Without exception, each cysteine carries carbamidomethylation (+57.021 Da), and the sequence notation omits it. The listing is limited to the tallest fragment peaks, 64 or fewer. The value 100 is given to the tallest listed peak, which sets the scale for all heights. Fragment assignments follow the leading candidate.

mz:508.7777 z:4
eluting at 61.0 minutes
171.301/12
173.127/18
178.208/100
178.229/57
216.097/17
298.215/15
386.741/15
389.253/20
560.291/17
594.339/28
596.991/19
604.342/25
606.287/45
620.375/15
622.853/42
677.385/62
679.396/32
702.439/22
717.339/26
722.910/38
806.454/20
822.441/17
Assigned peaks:
| m/z | ion |
|---|---|
| 216.097 | b2 |
| 389.253 | y2 |
| 594.339 | y9++ |
| 604.342 | y4 |
| 622.853 | y10++ |
| 679.396 | y11++ |
| 722.910 | y12++ |
| 806.454 | y14-NH3++ |
Suggested sequence: SQGMALSLGDKINLSQK[+114.0429]K - 85%; SQGMALSLGDKINLSQKK[+114.0429] - 5%
These differ only in where the modification sits.
PTMs: a diglycine remnant of ubiquitin on K17; Mass error: +1.7 ppm; Backbone bonds with an ion: 7 of 17; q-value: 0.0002; From protein: Coatomer subunit beta (COPB1, P53618); Taxon: Homo sapiens; Precursor neutral mass: 2031.082 Da; Residues whose order the peaks leave open: S1-Q2, G3-L6, D10-L14, S15-Q16, K17-K18

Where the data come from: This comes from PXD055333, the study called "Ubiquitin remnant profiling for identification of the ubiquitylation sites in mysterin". The sample derives from Homo sapiens. Recorded for this sample: strain: HEK293T; material: cells; genotype: mysterin ATPase mutant (K2426A/K2775A) overexpression; extract: K-ε-GG ubiquitin remnant peptide enrichment. Protease: trypsin. The measurements used Orbitrap Fusion Lumos as the mass spectrometer and HCD for fragmentation.